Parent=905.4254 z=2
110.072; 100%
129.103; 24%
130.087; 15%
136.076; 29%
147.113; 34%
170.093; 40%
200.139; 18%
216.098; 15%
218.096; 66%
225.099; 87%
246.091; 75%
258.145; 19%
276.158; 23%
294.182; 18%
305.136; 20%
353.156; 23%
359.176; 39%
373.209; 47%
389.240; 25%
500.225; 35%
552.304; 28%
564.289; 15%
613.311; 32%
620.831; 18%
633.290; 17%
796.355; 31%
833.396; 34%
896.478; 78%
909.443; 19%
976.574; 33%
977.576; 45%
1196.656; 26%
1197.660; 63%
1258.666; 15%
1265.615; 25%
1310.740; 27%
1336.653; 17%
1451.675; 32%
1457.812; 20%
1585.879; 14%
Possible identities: {"NMIDAGDALIYMEPEK": "99%"}
Modified residues: none; Chemical formula: C78H124N18O27S2; Theoretical neutral mass: 1808.8325 Da; Precursor mass error: +2.1 ppm; Explained intensity: 38%; Cleavages seen: 10 of 15; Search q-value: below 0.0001; Protein match: Leucine--tRNA ligase, cytoplasmic (Lars1, Q8BMJ2); Position in protein: 499-514; Protein's organism: Mus musculus
Peak annotations:
110.072; 100% "?"
129.103; 24% "y1-H2O+"
130.087; 15% "y1-NH3+"
136.076; 29% "Imm-Y"
147.113; 34% "y1+"
170.093; 40% "?"
200.139; 18% "?"
216.098; 15% "?"
218.096; 66% "a2+"
225.099; 87% "?"
246.091; 75% "b2+"
258.145; 19% "y2-H2O+"
276.158; 23% "y2+"
294.182; 18% "?"
305.136; 20% "?"
353.156; 23% "?"
359.176; 39% "b3+"
373.209; 47% "y3+"
389.240; 25% "?"
500.225; 35% "?"
552.304; 28% "?"
564.289; 15% "?"
613.311; 32% "?"
620.831; 18% "?"
633.290; 17% "y5+"
796.355; 31% "y6+"
833.396; 34% "?"
896.478; 78% "?"
909.443; 19% "y7+"
976.574; 33% "?"
977.576; 45% "?"
1196.656; 26% "?"
1197.660; 63% "?"
1258.666; 15% "?"
1265.615; 25% "y11+"
1310.740; 27% "?"
1336.653; 17% "y12+"
1451.675; 32% "y13+"
1457.812; 20% "?"
1585.879; 14% "?"
Probable second peptide in the scan: HSQFIGYPITLYLEK, charge 2, m/z 904.98; its peaks: b2+ 225.10, b3+ 353.16, y3+ 389.24, b4+ 500.23, y4+ 552.30, b5+ 613.31, b7+ 833.40, y8+ 976.57, y10+ 1196.66

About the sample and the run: Source species: Mus musculus. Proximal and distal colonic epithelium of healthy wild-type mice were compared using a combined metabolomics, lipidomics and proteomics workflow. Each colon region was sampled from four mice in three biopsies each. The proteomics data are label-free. The sample: genotype: wild type; health: healthy. Protease for the digest: trypsin. Instrument: Q Exactive HF-X, HCD.